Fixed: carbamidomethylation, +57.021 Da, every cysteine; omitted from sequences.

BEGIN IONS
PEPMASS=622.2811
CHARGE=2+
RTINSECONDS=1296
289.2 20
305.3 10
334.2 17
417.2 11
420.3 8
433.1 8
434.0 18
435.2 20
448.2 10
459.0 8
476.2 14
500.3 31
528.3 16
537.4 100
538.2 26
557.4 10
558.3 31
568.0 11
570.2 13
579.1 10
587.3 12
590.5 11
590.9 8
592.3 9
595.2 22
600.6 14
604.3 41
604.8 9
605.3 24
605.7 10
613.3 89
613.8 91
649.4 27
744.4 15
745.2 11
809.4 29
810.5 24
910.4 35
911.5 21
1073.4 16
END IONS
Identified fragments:
m/z 433.1: y4+
m/z 649.4: y6+ +SE
m/z 809.4: y7+ +C
m/z 910.4: y8+ +T
m/z 1073.4: y9+ +Y
m/z 537.4: y9++
m/z 334.2: b3+ +VAY
m/z 435.2: b4+ +T
m/z 595.2: b5+ +C
m/z 417.2: b4-H2O+
m/z 613.3: prec-H2O++
m/z 911.5: y8+ isotope
Likeliest peptide: VAYTCSEQTGK, probability 99%
Molecular formula: C51H82N14O20S
Calculated monoisotopic mass: 1242.5551 Da
Mass error: -6.0 ppm
Backbone bonds with an ion: 5 of 10
Protein's organism: Prymnesium parvum
Observed mass: 1242.548 Da
Order not shown by the fragments: V1-A2, S6-E7, Q8-K11

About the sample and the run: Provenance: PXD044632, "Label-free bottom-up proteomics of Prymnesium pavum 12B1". organism=Prymnesium parvum. Experimental condition: strain: 12B1; material: lyophilized cell pellet; extract: tryptic peptides (urea/SDS lysate). Digestion protease: trypsin. Spectra from Orbitrap Fusion, fragmentation method CID. Low-resolution MS/MS; allow 0.5 m/z on fragment masses.